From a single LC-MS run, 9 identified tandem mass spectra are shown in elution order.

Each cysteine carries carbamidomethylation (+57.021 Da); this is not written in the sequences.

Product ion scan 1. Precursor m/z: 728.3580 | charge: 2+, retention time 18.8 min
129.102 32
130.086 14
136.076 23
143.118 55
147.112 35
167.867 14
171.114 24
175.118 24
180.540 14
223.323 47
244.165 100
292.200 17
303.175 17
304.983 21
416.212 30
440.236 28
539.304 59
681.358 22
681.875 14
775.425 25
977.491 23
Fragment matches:
  175.118 y1
  303.175 y2
  440.236 y3
  539.304 y4
  775.425 y6
  977.491 y8
  171.114 b2
  143.118 a2
  136.076 Y immonium
Possible peptides:
- AVSGYSDHVVHQR as its M+1 isotope: 99%

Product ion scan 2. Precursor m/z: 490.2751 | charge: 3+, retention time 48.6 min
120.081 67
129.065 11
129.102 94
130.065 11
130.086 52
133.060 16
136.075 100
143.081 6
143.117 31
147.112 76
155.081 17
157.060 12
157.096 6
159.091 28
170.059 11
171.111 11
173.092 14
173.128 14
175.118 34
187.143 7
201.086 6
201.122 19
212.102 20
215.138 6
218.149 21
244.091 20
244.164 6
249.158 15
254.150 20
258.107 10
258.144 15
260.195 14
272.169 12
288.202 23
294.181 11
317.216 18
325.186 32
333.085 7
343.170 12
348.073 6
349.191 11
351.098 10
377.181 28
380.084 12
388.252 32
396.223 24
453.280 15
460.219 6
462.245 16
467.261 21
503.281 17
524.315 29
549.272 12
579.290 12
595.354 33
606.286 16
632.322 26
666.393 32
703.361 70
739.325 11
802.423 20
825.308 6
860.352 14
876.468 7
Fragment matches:
  147.112 y1
  260.195 y2
  317.216 y3
  388.252 y4
  503.281 y5
  632.322 y6
  703.361 y7
  802.423 y8
  453.280 b5
  524.315 b6
  595.354 b7
  666.393 b8
  129.102 y1-H2O
  130.086 y1-NH3
  254.150 b6-NH3++
  325.186 b8-NH3++
  244.091 internal DAG
  396.223 internal PGVAA
  467.261 internal PGVAAA
Possible peptides:
- KAPGVAAAVAEDAGLK as its M+1 isotope: 99%

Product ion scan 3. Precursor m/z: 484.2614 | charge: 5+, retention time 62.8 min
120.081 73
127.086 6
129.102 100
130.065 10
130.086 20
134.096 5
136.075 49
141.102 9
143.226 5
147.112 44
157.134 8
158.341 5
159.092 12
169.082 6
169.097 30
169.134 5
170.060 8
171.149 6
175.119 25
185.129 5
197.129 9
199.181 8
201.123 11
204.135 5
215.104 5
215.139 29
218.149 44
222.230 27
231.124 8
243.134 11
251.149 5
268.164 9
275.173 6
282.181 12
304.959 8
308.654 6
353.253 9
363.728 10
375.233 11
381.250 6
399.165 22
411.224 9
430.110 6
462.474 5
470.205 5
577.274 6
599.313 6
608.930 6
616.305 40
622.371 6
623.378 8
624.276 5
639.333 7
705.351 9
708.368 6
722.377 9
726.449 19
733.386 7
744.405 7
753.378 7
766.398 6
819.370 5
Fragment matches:
  147.112 y1
  218.149 y2
  616.305 y5
  308.654 y5++
  744.405 y6
  733.386 y12++
  197.129 b2
  268.164 b3
  381.250 b4
  639.333 b6
  753.378 b7
  129.102 y1-H2O
  130.086 y1-NH3
  201.123 y2-NH3
  169.134 a2
  353.253 a4
  282.181 internal PAI
  399.165 internal PWD
  411.224 internal PAIE
  159.092 W immonium
Possible peptides:
- VPAIEENVVDDKHLLKPWDAK as its M+1 isotope: 99%

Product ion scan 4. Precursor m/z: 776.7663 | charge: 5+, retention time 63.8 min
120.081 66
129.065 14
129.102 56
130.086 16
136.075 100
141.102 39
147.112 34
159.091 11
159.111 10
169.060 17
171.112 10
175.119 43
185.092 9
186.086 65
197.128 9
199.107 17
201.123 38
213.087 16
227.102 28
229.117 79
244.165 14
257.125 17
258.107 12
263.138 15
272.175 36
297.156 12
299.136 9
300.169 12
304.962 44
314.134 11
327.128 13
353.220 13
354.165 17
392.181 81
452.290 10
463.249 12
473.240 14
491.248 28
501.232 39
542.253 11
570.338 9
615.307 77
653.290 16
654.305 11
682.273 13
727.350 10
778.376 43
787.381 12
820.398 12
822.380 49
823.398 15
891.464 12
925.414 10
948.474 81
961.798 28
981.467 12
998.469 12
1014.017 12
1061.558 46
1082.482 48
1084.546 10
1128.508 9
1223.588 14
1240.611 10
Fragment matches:
  175.119 y1
  570.338 y5
  787.381 y7
  981.467 y9
  491.248 y9++
  1223.588 y11
  822.380 y15++
  961.798 y26+++
  186.086 b2
  257.125 b3
  169.060 b2-NH3
  327.128 b4-NH3
  682.273 b8-H2O
  297.156 internal PAQ
  314.134 internal PES
  136.075 Y immonium
Possible peptides:
- GQASPDSGPAQPESIEGLYHTIPEGHLEGHGCPLANR as its M+1 isotope: 90%

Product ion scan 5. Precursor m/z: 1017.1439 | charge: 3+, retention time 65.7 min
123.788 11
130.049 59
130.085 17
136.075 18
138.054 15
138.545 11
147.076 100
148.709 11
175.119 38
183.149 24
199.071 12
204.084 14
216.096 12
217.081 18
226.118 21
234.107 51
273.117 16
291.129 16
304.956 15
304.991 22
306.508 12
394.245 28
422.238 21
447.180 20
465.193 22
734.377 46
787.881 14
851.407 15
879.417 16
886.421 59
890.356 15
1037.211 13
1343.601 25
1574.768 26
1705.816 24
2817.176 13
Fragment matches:
  147.076 y1
  234.107 y2
  291.129 y3
  465.193 y5
  886.421 y10
  1343.601 y15
  734.377 b7
  1574.768 b15
  787.881 b15++
  1705.816 b16
  130.049 y1-NH3
  216.096 y2-H2O
  217.081 y2-NH3
  273.117 y3-H2O
  447.180 y5-H2O
  226.118 internal PQ
  422.238 internal PGGPI
Possible peptides:
- SPEHLGLPQSQSALEMPN(+0.98)GSTPGGPISSGSQ as its M+1 isotope: 90%

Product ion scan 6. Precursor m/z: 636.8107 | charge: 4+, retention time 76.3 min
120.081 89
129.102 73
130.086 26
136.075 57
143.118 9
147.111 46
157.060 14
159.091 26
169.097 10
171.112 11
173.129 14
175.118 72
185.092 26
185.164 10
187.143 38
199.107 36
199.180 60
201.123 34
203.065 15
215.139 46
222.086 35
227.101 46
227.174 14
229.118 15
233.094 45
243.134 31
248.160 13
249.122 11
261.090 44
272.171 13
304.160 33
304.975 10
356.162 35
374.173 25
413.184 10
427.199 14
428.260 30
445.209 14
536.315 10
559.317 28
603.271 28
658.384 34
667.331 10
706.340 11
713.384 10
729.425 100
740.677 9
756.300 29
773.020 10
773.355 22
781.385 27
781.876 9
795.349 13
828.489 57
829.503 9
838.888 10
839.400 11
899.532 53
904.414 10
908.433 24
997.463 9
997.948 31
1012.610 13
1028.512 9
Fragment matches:
  175.118 y1
  304.160 y2
  667.331 y10++
  781.385 y12++
  838.888 y13++
  904.414 y14++
  603.271 y14+++
  997.463 y15++
  740.677 y17+++
  773.020 y18+++
  227.174 b2
  199.180 a2
  159.091 W immonium
  773.355 y18+++ isotope
Possible peptides:
- LLPPEWMDVEKLEQMRDEER as its M+1 isotope: 90%

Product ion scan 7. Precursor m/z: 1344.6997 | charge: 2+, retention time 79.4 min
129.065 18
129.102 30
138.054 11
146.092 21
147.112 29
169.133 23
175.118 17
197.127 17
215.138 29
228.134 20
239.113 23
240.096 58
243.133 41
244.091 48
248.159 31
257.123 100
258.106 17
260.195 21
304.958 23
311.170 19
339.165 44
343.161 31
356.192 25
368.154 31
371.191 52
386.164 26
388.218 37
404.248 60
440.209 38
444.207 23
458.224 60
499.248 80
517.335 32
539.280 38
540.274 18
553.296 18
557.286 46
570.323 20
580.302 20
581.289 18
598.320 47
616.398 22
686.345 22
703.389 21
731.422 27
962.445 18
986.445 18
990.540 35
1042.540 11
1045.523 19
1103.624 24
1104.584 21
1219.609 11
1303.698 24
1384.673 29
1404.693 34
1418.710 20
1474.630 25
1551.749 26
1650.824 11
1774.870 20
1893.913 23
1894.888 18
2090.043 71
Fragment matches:
  147.112 y1
  260.195 y2
  703.389 y6
  990.540 y9
  1103.624 y10
  1303.698 y12
  1418.710 y13
  1774.870 y16
  215.138 b2
  458.224 b4
  557.286 b5
  1042.540 b9
  1384.673 b12
  129.102 y1-H2O
  197.127 b2-H2O
  311.170 b3-H2O
  440.209 b4-H2O
  539.280 b5-H2O
  540.274 b5-NH3
  343.161 internal NEV
  444.207 internal TNEV
Possible peptides:
- LTNEVIDKENLDAEISSLNSEILK as its M+1 isotope: 90%

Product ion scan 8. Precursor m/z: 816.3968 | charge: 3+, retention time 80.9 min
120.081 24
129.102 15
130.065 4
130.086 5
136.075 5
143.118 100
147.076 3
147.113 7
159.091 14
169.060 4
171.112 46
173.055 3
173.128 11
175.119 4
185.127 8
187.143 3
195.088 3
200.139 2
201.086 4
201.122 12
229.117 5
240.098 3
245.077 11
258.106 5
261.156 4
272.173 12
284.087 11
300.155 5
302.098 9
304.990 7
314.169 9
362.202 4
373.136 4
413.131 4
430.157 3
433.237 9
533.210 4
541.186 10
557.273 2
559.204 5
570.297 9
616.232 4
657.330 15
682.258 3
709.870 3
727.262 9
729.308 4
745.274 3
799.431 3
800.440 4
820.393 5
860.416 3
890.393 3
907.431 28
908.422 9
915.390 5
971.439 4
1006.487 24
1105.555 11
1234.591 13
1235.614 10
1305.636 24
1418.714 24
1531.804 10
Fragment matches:
  147.113 y1
  261.156 y2
  362.202 y3
  433.237 y4
  570.297 y5
  657.330 y6
  820.393 y7
  907.431 y8
  1006.487 y9
  1105.555 y10
  1234.591 y11
  1305.636 y12
  1418.714 y13
  709.870 y13++
  1531.804 y14
  171.112 b2
  300.155 b3
  729.308 b7
  915.390 b8
  129.102 y1-H2O
  130.086 y1-NH3
  890.393 y8-NH3
  143.118 a2
  173.055 internal GD
  185.127 internal LA
  201.086 internal AE
  201.122 internal VE-CO
  229.117 internal VE
  240.098 internal EQ-H2O
  245.077 internal DE
  258.106 internal EQ
  284.087 internal EGD-H2O
  302.098 internal EGD
  314.169 internal LAE
  373.136 internal DEQ
  430.157 internal GDEQ
  557.273 internal EQWI
  136.075 Y immonium
  159.091 W immonium
Possible peptides:
- AVEGDEQWILAEVVSYSHATNK as its M+1 isotope: 99%

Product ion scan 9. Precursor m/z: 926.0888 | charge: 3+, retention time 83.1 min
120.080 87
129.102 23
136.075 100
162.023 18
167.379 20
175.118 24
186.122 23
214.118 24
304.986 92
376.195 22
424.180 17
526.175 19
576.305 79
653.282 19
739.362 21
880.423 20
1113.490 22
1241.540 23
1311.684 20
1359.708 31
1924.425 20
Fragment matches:
  175.118 y1
  376.195 y3
  576.305 y5
  739.362 y6
  1113.490 y9
  1241.540 y10
  214.118 b2
  186.122 a2
  120.080 F immonium
  136.075 Y immonium
Possible peptides:
- NVEEFELTNVDMIQCDVYSLSNR as its M+1 isotope: 90%

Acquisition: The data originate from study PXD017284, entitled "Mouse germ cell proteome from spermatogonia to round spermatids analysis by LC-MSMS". The biological material was derived from Mus musculus. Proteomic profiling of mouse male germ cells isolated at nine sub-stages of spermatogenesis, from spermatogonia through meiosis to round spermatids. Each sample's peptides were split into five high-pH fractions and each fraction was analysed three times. Experimental condition: material: male germ cells; fraction: fraction 2. Digestion of the proteins employed trypsin. Data were collected with HCD fragmentation on Q Exactive HF.